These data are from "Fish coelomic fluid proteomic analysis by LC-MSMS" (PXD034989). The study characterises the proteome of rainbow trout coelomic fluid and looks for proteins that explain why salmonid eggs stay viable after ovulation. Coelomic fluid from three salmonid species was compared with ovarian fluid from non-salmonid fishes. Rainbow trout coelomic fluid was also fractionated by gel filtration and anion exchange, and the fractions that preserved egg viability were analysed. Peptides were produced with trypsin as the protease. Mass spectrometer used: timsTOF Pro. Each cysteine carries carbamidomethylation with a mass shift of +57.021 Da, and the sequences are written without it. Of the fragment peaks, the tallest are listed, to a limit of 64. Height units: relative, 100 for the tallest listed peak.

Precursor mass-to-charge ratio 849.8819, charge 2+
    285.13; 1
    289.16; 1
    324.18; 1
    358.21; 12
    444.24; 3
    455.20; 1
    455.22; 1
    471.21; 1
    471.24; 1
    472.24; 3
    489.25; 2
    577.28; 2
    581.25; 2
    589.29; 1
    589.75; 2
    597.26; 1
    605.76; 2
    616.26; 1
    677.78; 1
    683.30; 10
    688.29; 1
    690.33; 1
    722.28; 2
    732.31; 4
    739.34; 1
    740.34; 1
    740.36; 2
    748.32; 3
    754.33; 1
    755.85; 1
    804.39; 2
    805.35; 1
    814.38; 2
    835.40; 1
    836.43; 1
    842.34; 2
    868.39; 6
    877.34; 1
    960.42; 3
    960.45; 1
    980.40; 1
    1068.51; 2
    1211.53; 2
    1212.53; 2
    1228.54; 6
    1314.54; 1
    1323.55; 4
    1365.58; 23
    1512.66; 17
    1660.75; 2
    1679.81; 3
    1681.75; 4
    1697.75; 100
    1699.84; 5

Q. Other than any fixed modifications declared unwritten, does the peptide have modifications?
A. None.

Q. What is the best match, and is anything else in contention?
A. SVFHCTVEYSMPNK
Estimated probability: 0.99

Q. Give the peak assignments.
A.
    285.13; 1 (none)
    289.16; 1 (none)
    324.18; 1 (none)
    358.21; 12 (y_3)
    444.24; 3 (none)
    455.20; 1 (none)
    455.22; 1 (none)
    471.21; 1 (none)
    471.24; 1 (b_4)
    472.24; 3 (none)
    489.25; 2 (y_4)
    577.28; 2 (none)
    581.25; 2 (none)
    589.29; 1 (none)
    589.75; 2 (none)
    597.26; 1 (none)
    605.76; 2 (b_10++)
    616.26; 1 (none)
    677.78; 1 (none)
    683.30; 10 (y_11++)
    688.29; 1 (none)
    690.33; 1 (none)
    722.28; 2 (none)
    732.31; 4 (b_6)
    739.34; 1 (y_6)
    740.34; 1 (none)
    740.36; 2 (none)
    748.32; 3 (y_12-NH3++)
    754.33; 1 (none)
    755.85; 1 (none)
    804.39; 2 (none)
    805.35; 1 (none)
    814.38; 2 (none)
    835.40; 1 (none)
    836.43; 1 (none)
    842.34; 2 (none)
    868.39; 6 (y_7)
    877.34; 1 (none)
    960.42; 3 (b_8)
    960.45; 1 (none)
    980.40; 1 (none)
    1068.51; 2 (y_9)
    1211.53; 2 (y_10-NH3)
    1212.53; 2 (y_10-NH3 isotope)
    1228.54; 6 (y_10)
    1314.54; 1 (none)
    1323.55; 4 (b_11-H2O)
    1365.58; 23 (y_11)
    1512.66; 17 (y_12)
    1660.75; 2 (none)
    1679.81; 3 (none)
    1681.75; 4 (none)
    1697.75; 100 (none)
    1699.84; 5 (none)